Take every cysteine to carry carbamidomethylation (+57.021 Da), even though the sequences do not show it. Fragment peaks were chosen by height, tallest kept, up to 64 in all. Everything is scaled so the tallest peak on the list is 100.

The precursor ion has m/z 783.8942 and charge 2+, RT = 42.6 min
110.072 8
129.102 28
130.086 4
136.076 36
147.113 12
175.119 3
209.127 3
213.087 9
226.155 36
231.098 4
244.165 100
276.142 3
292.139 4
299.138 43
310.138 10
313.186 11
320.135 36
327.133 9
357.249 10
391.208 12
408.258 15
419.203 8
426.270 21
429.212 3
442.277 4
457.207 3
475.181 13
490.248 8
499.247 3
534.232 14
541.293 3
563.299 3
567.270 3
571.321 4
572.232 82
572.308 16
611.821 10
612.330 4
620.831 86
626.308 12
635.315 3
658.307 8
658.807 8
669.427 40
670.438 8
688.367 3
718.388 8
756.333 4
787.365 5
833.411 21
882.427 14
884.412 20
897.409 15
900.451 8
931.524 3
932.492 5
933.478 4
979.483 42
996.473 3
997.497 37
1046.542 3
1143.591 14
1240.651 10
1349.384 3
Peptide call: YYPPDFDPSKIPK, high
Monoisotopic mass: 1565.7766 Da | Precursor mass error: -1.8 ppm | Bond coverage: 8 of 12 | From protein: Splicing factor YJU2 (YJU2, Q9BW85) | Location: 10-22 | Order not shown by the fragments: F6-D7, P8-K10
Explained peaks:
ion	m/z
y2	244.17
y11^2	620.83
int. PPDFD	572.23
a2	299.14
y6	669.43
y2-H2O	226.16
imm. Y	136.08
y1-H2O	129.10
int. PSKI	426.27
y10^2	572.31
y10	1143.59
int. PDFD	475.18
y1	147.11
int. PSK	313.19
y3	357.25
y11	1240.65
y11-H2O^2	611.82
int. PPD	310.14
b2	327.13
int. PD	213.09
y1-NH3	130.09
y8	931.52
int. PPDF	457.21
y9	1046.54
y10-H2O^2	563.30

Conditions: Sample from Homo sapiens. Enzymatic digestion was performed using trypsin. The data were collected using HCD fragmentation.